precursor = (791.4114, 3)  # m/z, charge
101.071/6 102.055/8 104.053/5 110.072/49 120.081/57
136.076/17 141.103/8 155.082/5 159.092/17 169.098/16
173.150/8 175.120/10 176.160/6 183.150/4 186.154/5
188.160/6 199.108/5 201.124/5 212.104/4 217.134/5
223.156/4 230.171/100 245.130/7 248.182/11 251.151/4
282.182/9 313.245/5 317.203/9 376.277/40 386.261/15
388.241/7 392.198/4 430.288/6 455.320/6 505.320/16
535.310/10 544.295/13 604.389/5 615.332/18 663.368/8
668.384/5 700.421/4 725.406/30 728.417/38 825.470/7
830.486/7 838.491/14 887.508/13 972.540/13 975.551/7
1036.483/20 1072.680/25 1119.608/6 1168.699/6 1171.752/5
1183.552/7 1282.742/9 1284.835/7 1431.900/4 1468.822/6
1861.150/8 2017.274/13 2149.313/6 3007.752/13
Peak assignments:
376.277	y1 +K(tmt)
505.320	y2 +E
668.384	y3 +Y
725.406	y4 +G
838.491	y5 +L
975.551	y6 +H
544.295	b3 +(tmt)-AQD
615.332	b4 +A
728.417	b5 +L
825.470	b6 +P
972.540	b7 +F
1119.608	b8 +F
700.421	a5
217.134	internal PF-CO
223.156	internal HL-CO
245.130	internal PF
251.151	internal HL
282.182	internal ALP
392.198	internal PFF
101.071	imm. Q
102.055	imm. E
104.053	imm. M
110.072	imm. H
120.081	imm. F
136.076	imm. Y
230.171	intact tag
Possible peptides:
#1 (tmt)-AQDALPFFMM(ox)HLGYEK(tmt) - weak
#2 (tmt)-AQDALPFFM(ox)MHLGYEK(tmt) - weak
The peaks do not settle the modification site.
Precursor neutral mass: 2371.212 Da

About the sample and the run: The sample was taken from Homo sapiens. Sample conditions: strain: iPSC line with NKX2-1 GFP and SFTPC tdTomato reporters; material: iPSC-derived alveolar epithelial type 2 cells; genotype: doxycycline-inducible KRAS G12D in AAVS1; extract: whole proteome; tmt mix: doxycycline vs vehicle. The sample was digested using trypsin. Instrument = Q Exactive HF-X. Fragments with a clear isotope pattern were recalculated as singly charged ions.